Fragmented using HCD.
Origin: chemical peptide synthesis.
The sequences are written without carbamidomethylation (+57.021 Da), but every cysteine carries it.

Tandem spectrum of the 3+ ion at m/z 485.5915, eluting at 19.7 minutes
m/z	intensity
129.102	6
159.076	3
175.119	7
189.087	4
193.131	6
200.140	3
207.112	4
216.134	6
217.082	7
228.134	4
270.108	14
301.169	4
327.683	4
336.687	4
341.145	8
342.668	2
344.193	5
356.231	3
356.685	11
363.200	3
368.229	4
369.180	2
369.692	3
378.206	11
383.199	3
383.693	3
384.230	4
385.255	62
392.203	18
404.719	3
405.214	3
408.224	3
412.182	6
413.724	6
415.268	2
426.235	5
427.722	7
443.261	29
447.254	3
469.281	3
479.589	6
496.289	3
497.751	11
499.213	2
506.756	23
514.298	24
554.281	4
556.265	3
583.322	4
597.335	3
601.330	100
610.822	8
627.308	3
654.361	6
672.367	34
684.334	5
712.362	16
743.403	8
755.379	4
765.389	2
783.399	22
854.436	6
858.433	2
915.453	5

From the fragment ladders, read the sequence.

Charge 3+ and m/z 485.5915 put the neutral mass of the precursor at 1453.753 Da.

Reading the y ions from the C-terminus, with water plus a proton (19.018) as the start:
y1 175.119: +156.101 = R
y3 385.255: +210.136 = a gap, perhaps L/I + P
y4 514.298: +129.043 = E
y5 601.330: +87.032 = S
y6 672.367: +71.037 = A
y7 743.403: +71.036 = A
y8 858.433: +115.030 = D
y9 915.453: +57.020 = G
The last y ion falls 539.31 short of MH+, which corresponds to unidentified residues

b series read N-terminus first; origin at a proton (1.007):
b2 216.134: +215.127 = a gap, perhaps K + S
b3 344.193: +128.059 = Q
b4 443.261: +99.068 = V
b6 597.335: +154.074 = a gap, perhaps G + P
b7 712.362: +115.027 = D
b8 783.399: +71.037 = A
b9 854.436: +71.037 = A

Joining the ladders at b 443.261 and y 915.453: 97.05 = P

These singly charged ions give only part of the sequence: {215.127}QVPGDAASE{210.136}R.

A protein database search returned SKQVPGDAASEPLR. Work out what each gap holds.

- SK: calculated 215.127, observed 215.127
- PL: calculated 210.137, observed 210.136
Peptide mass: 1453.753 Da (calculated).

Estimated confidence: 98%
Fragment ions: int(AS) (159.08), y(1) (175.12), int(SE-CO) (189.09), y(3)^2 (193.13), int(QV-CO) (200.14), b(2) (216.13), int(SE) (217.08), int(QV) (228.13), int(PGD) (270.11), y(5)^2 (301.17), y(6)-H2O^2 (327.68), y(6)^2 (336.69), int(PGDA) (341.15), b(3) (344.19), int(KQV) (356.23), b(7)^2 (356.69), y(7)-H2O^2 (363.20), y(3)-NH3 (368.23), b(8)-H2O^2 (383.20), b(8)-NH3^2 (383.69), y(3) (385.26), b(8)^2 (392.20), int(PGDAA) (412.18), a(4) (415.27), b(4)-NH3 (426.24), b(9)^2 (427.72), b(4) (443.26), parent-H2O^3 (479.59), y(4)-H2O (496.29), y(10)-H2O^2 (497.75), int(PGDAAS) (499.21), y(10)^2 (506.76), y(4) (514.30), y(5)-H2O (583.32), b(6) (597.34), y(5) (601.33), y(6)-H2O (654.36), y(6) (672.37), b(7) (712.36), y(7) (743.40), b(8)-H2O (765.39), b(8) (783.40), b(9) (854.44), y(8) (858.43), y(9) (915.45)